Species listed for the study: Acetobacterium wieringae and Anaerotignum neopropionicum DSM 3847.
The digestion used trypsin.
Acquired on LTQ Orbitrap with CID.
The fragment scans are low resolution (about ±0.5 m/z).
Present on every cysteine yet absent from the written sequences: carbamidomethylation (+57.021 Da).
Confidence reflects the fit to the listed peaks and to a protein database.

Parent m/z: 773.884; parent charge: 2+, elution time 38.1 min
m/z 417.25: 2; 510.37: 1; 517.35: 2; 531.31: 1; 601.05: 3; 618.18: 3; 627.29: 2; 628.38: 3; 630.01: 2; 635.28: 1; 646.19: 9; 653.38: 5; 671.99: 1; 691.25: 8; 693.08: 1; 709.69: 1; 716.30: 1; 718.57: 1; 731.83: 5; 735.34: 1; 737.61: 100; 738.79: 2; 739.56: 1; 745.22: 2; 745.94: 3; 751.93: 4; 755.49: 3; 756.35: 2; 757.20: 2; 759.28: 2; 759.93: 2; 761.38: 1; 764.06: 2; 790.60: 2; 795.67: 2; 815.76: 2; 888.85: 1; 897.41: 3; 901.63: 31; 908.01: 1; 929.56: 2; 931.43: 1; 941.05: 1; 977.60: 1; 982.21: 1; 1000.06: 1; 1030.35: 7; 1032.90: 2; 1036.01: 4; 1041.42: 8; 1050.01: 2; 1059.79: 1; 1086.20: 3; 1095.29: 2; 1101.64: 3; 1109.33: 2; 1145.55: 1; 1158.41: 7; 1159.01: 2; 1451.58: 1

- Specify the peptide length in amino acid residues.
  14 residues in total.

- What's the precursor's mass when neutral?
  Computed: 1545.753 Da. Method: (m/z − 1.00728) × 2.

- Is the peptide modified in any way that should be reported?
  No modification to report.

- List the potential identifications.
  {"AGIFGAEPWSENIR": "almost certain"}

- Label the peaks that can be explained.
  618.18 is y5, 1030.35 is y8, 1158.41 is y10, 653.38 is y11(2+), 646.19 is b7

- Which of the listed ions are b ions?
  b7.

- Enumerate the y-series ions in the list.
  y5, y8, y10 and y11.

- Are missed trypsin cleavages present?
  Missed sites: 0.

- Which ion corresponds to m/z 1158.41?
  The peak at m/z 1158.41 comes from y10, that is, the last 10 residues (GAEPWSENIR), charge 1+.